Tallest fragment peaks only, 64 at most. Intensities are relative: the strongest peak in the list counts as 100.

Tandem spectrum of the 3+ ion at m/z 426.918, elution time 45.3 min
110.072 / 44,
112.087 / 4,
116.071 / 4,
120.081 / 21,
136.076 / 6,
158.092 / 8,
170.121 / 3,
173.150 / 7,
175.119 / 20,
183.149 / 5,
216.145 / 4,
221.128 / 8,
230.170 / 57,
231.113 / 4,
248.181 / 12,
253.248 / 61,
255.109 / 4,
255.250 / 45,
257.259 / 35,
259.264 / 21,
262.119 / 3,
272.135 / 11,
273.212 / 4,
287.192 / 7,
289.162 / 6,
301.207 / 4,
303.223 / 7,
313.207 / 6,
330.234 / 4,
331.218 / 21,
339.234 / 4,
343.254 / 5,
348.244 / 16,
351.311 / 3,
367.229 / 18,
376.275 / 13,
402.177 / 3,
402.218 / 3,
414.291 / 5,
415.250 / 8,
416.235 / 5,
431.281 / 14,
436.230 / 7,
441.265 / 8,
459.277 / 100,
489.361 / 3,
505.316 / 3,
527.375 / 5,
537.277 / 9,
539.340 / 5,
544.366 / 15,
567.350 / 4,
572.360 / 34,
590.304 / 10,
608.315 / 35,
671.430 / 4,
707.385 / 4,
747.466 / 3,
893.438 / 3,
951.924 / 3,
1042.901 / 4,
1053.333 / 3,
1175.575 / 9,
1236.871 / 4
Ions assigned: 175.119: y1+ +R | 289.162: y2+ +N | 436.230: y3+ +F | 537.277: y4+ +T | 608.315: y5+ +A | 707.385: y6+ +V | 331.218: b1+ +[+229.1629]-T | 459.277: b2+ +Q | 572.360: b3+ +L | 671.430: b4+ +V | 158.092: y1-NH3+ | 272.135: y2-NH3+ | 590.304: y5-H2O+ | 441.265: b2-H2O+ | 303.223: a1+ | 431.281: a2+ | 544.366: a3+ | 262.119: internal FN | 112.087: Imm-R-NH3 | 120.081: Imm-F | 230.170: intact tag
Leading candidate: [+229.1629]-TQLVATFNR (99%)
Mods: a TMT 6/10/11-plex tag on the N-terminus
Formula: C54[13C]4H96N15[15N]O16
Theoretical neutral mass: 1277.7295 Da
Backbone bonds with an ion: 8 of 8
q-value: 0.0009
Protein match: Annexin (KIW84_056064, A0A9D4WX61)
Precursor neutral mass: 1277.732 Da
Residues the ladder does not order: none

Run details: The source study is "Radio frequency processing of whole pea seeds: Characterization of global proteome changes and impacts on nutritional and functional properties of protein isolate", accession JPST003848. This one is from Lathyrus oleraceus subsp. oleraceus. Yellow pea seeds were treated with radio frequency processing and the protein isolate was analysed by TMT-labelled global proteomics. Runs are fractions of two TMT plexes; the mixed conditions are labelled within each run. The sample: material: seed protein isolate. Proteolysis was carried out with trypsin. The mass spectrometer used for acquisition was Q Exactive.